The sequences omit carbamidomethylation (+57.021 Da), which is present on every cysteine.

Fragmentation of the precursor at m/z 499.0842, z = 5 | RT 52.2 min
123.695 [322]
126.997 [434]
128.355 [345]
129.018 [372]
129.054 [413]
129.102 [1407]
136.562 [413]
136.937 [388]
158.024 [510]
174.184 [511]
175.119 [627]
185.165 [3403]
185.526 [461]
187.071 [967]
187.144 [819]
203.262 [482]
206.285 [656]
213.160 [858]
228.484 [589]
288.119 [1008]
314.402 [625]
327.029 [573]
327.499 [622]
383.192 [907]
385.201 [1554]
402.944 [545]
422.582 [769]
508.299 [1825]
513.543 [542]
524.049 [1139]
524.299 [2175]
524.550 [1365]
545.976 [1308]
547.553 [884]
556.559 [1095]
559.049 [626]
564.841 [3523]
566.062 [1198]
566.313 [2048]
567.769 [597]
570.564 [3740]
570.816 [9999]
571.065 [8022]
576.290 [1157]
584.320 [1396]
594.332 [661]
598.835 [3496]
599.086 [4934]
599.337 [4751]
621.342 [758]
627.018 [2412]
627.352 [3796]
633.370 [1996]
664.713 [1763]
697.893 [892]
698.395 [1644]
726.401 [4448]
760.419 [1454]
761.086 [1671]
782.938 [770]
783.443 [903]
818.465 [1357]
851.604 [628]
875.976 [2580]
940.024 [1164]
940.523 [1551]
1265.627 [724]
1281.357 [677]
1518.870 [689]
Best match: VLGETIKDALGEHILERVETIR 99%
PTMs: none | Formula: C109H187N31O35 | Theoretical neutral mass: 2490.3806 Da | Precursor mass error: +1.6 ppm | Explained intensity: 38% | Backbone bonds with an ion: 13 of 21 | Protein: Phosphoenolpyruvate carboxylase (ppc, Q8X743) | Species: Escherichia coli | Neutral mass: 2490.385 Da
Peak identities: y12^2 (726.40), y16^3+i (627.35), y9^2 (564.84), a2 (185.17), y15^2 (875.98), y16^3 (627.02), y10^2 (633.37), y8^2 (508.30), y17^3 (664.71), y18^3 (698.40), y16^2+i (940.52), y20^3 (760.42), y15^3 (584.32), y14^2 (818.47), y14^3 (545.98), y16^2 (940.02), internal-GET (288.12), y13^2+i (783.44), y11^2 (697.89), b2 (213.16), y13^2 (782.94), y10^3 (422.58), y1 (175.12)

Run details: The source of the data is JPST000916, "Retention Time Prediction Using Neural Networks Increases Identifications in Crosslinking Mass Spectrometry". Species sampled: Escherichia coli. The sample: material: Fanconi anaemia monoubiquitin ligase complex; extract: SCX fractionation; fraction: SCX 25 to 28. Proteolytic enzyme: trypsin. Spectra from Q Exactive.